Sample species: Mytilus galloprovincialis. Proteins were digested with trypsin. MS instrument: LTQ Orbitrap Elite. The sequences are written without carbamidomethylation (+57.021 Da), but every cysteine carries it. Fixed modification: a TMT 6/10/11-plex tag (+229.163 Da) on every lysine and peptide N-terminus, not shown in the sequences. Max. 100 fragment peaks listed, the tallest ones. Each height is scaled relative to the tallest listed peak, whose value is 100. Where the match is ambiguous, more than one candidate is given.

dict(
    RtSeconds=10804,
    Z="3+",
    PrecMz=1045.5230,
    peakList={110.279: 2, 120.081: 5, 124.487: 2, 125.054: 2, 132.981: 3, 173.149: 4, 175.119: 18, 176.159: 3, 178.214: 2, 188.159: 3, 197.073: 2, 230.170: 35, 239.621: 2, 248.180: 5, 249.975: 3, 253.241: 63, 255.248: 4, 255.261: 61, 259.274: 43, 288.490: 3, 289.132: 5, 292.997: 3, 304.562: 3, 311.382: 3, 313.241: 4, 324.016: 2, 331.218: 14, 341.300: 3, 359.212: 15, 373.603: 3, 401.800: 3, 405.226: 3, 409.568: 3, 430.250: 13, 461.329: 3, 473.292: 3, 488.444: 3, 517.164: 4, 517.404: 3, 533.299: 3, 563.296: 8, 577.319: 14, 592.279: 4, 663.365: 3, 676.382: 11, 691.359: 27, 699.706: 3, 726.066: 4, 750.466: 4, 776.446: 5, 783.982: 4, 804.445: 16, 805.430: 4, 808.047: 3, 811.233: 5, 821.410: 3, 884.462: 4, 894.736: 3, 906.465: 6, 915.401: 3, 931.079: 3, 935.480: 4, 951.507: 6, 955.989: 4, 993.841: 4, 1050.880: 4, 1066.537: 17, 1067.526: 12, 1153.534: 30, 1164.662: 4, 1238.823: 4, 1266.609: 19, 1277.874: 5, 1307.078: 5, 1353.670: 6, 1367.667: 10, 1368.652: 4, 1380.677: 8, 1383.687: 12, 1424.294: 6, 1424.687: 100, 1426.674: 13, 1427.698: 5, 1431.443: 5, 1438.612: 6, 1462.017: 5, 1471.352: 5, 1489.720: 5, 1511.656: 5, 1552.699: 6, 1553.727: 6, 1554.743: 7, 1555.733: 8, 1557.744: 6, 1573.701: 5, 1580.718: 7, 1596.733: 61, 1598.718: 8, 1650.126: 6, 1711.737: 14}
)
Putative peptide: EAFNLFDKDGDGTISCTELGTVMR
Confidence in the match: very strong, 99%
Molecular formula: C129[13C]8H218N32[15N]2O45S2
Theoretical neutral mass: 3133.5466 Da
Bonds covered: 18 of 23
Protein's organism: Mytilus galloprovincialis
Neutral mass: 3133.547 Da
Annotation:
120.081 imm. F
175.119 y1
230.170 intact tag
289.132 y2-NH3
331.218 a1
359.212 b1
405.226 y3
430.250 b2
473.292 int DK
563.296 y5
577.319 b3
663.365 a4
676.382 y6
691.359 b4
776.446 a5
804.445 b5
805.430 y7
884.462 b12++
906.465 y8
951.507 b6
1066.537 b7
1153.534 y10
1266.609 y11
1367.667 y12
1424.687 y13
1596.733 y15